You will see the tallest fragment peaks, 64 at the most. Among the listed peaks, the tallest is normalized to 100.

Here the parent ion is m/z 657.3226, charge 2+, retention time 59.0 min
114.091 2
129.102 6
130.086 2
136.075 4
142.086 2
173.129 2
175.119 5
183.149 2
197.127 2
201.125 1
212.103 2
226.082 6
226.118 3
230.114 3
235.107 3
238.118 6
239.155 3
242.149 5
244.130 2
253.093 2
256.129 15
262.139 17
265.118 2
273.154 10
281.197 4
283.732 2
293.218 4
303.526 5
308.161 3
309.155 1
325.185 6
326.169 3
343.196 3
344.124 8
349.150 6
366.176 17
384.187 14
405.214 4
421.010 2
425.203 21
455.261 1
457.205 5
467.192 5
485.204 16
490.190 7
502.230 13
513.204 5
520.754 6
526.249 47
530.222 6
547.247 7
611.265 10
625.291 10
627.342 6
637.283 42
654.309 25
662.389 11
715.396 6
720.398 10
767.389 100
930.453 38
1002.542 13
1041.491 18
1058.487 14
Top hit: [Formyl]-LNQYLQTYDK
Probability: 85%
Could also be: none of these - 15%
Chemical formula: C59H88N14O20 | Calculated monoisotopic mass: 1312.6299 Da | Precursor mass error: +0.5 ppm | Share of listed intensity explained: 67% | Bond coverage: 8 of 9 | Precursor neutral mass: 1312.631 Da | Residues the ladder does not order: D9-K10
Assigned peaks: 114.091 is a1 | 129.102 is y1-H2O | 130.086 is y1-NH3 | 136.075 is Imm-Y | 142.086 is b1 | 212.103 is internal QT-H2O | 230.114 is internal QT | 238.118 is b2-H2O | 242.149 is internal LQ | 244.130 is y2-H2O | 256.129 is b2 | 262.139 is y2 | 265.118 is internal TY | 325.185 is internal LQT-H2O | 343.196 is internal LQT | 366.176 is b3-H2O | 384.187 is b3 | 405.214 is internal QYL | 425.203 is y3 | 520.754 is y8-H2O(2+) | 526.249 is y4 | 530.222 is b4-NH3 | 547.247 is b4 | 637.283 is y5-NH3 | 654.309 is y5 | 767.389 is y6 | 930.453 is y7 | 1041.491 is y8-NH3

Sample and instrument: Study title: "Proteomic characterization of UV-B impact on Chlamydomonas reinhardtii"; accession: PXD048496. Taxonomy: Chlamydomonas reinhardtii. Recorded for this sample: material: cells, membrane-enriched pellet; treatment: control (UV-B blocked); time: 16 h; medium: High Salt Medium. Cleaved with trypsin. Instrument for these spectra: Q Exactive HF.